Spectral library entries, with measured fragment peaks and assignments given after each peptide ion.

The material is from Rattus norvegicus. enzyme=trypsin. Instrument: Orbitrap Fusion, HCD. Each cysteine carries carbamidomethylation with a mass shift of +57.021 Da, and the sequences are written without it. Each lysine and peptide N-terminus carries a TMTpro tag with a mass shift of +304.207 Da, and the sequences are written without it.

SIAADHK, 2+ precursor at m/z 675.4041
• 173.502  19
• 175.119  18
• 230.170  32
• 232.177  6
• 233.180  15
• 301.129  7
• 305.214  30 intact tag
• 338.182  6
• 364.251  5 a1
• 374.236  4
• 388.288  17
• 392.246  42 b1
• 431.251  4
• 433.273  7
• 451.320  57 y1
• 458.215  8
• 475.241  24
• 477.335  9 a2
• 505.330  26 b2
• 506.773  8
• 548.372  5 a3
• 562.315  8
• 570.367  4 y2-H2O
• 576.367  35 b3
• 588.378  100 y2
• 633.353  6
• 647.404  19 b4
• 666.400  13 precursor-H2O^2+
• 666.847  6
• 703.406  19 y3
• 746.435  6
• 762.431  87 b5
• 774.443  20 y4
• 788.405  10
• 845.479  19 y5
• 871.496  8 a6
• 875.479  13
• 899.490  20 b6
• 917.501  13
• 958.561  8 y6
• 1029.525  4
• 1039.570  6
• 1045.596  6
• 1117.624  4
• 1120.550  6
• 1120.638  8
• 1171.648  6
• 1172.551  6
• 1172.650  9
• 1174.665  5
• 1175.662  6
• 1176.572  4
• 1176.669  10
• 1177.571  8
• 1177.663  11
• 1188.578  15
• 1188.666  19
• 1189.576  25
• 1189.667  46
• 1192.587  21
• 1192.677  34
• 1193.592  22
• 1194.594  38
• 1194.684  56
Reliability: 99%

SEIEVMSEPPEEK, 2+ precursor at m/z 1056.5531
• 173.498  10
• 173.503  4
• 175.119  3
• 230.170  16
• 233.180  6
• 263.106  4
• 305.215  15 intact tag
• 364.252  3 a1
• 388.288  5
• 392.247  10 b1
• 418.299  4
• 419.258  9
• 451.320  24 y1
• 452.259  3
• 453.198  6 EPPE internal
• 471.209  4
• 493.294  5 a2
• 503.279  2 b2-H2O
• 521.289  27 b2
• 562.352  3 y2-H2O
• 566.325  3
• 580.362  13 y2
• 599.303  3
• 606.378  7 a3
• 634.373  19 b3
• 652.375  3
• 653.377  3
• 674.347  6
• 680.368  13
• 681.372  21
• 691.394  5 y3-H2O
• 709.405  5 y3
• 731.425  6
• 735.421  5 a4
• 742.374  5
• 746.384  3
• 747.387  5
• 749.392  6
• 762.412  2
• 763.415  45 b4
• 765.458  3
• 766.460  9
• 793.452  10
• 794.455  20
• 806.457  19 y4
• 834.489  3 a5
• 862.484  33 b5
• 885.500  4 y5-H2O
• 902.506  5
• 903.510  100 y5
• 942.468  2
• 965.526  2 a6
• 992.555  12
• 993.523  20 b6
• 1014.540  7 y6-H2O
• 1032.551  5 y6
• 1052.558  3 a7
• 1062.544  7 b7-H2O
• 1080.556  13 b7
• 1119.584  5 y7
• 1181.603  5 a8
• 1191.587  11 b8-H2O
• 1209.597  16 b8
• 1250.624  5 y8
Reliability: 99%

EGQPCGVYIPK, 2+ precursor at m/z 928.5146
• 136.076  3 Imm-Y
• 138.055  1
• 173.497  2
• 173.501  9
• 175.119  4
• 230.096  2 PC-CO internal
• 230.170  12
• 232.177  4
• 233.180  10
• 248.194  3
• 258.091  3 PC internal
• 305.214  16 intact tag
• 315.112  5 PCG internal
• 323.225  3
• 332.138  2
• 333.210  2
• 348.257  10
• 366.267  2
• 386.186  7
• 387.237  2
• 388.288  6
• 393.257  2
• 404.283  2
• 406.262  6 a1
• 414.181  9 PCGV internal
• 418.299  4
• 420.242  3
• 421.720  4
• 434.240  2
• 434.257  22 b1
• 451.320  18 y1
• 491.278  11 b2
• 508.305  8
• 522.357  2
• 525.213  2
• 530.363  2 y2-H2O
• 547.370  3
• 548.373  100 y2
• 549.249  4
• 577.244  9 PCGVY internal
• 591.342  19 a3
• 599.260  1
• 608.354  2
• 619.337  50 b3
• 633.390  2
• 661.457  10 y3
• 662.332  3
• 690.328  6 PCGVYI internal
• 716.388  1 b4
• 762.326  2
• 803.932  3
• 824.520  4 y4
• 876.421  5 b5
• 933.442  9 b6
• 980.608  2 y6
• 1004.515  6 a7
• 1032.509  16 b7
• 1082.594  2
• 1167.576  3 a8
• 1195.573  20 b8
• 1237.691  4 y8
• 1280.660  2 a9
• 1308.656  11 b9
• 1701.905  2
Reliability: 99%

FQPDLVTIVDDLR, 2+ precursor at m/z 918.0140
• 120.081  6 Imm-F
• 136.076  5
• 158.092  6 y1-NH3
• 173.500  35
• 175.119  27 y1
• 225.087  13
• 227.102  9
• 230.170  14
• 233.180  6
• 243.097  13
• 271.176  5 y2-NH3
• 288.203  100 y2
• 296.160  7
• 305.214  22 intact tag
• 311.171  4
• 314.171  5
• 324.155  54
• 326.171  5 PDL internal
• 342.166  44
• 348.256  35
• 366.268  4
• 374.171  10
• 376.288  6
• 388.287  4
• 403.230  27 y3
• 404.283  16
• 420.243  3
• 424.288  16 a1
• 451.320  17
• 452.282  39 b1
• 505.229  7
• 508.276  5
• 517.367  7
• 547.340  3
• 552.346  8 a2
• 574.387  7
• 580.341  35 b2
• 617.323  4 y5
• 644.409  4
• 687.472  7
• 724.405  3
• 731.379  5
• 786.539  5
• 792.420  14 b4
• 804.439  3
• 831.457  6 y7
• 844.463  4
• 905.504  7 b5
• 930.523  4 y8
• 991.529  7
• 1004.570  4 b6
• 1043.608  28 y9
• 1105.617  4 b7
• 1217.625  54
• 1255.688  23 y11
• 1330.709  5
• 1366.721  4 y12-NH3
• 1383.746  6 y12
• 1661.883  4
• 1673.883  6
• 1674.885  11
• 1676.896  4
• 1677.891  8
• 1679.901  11
Reliability: 99%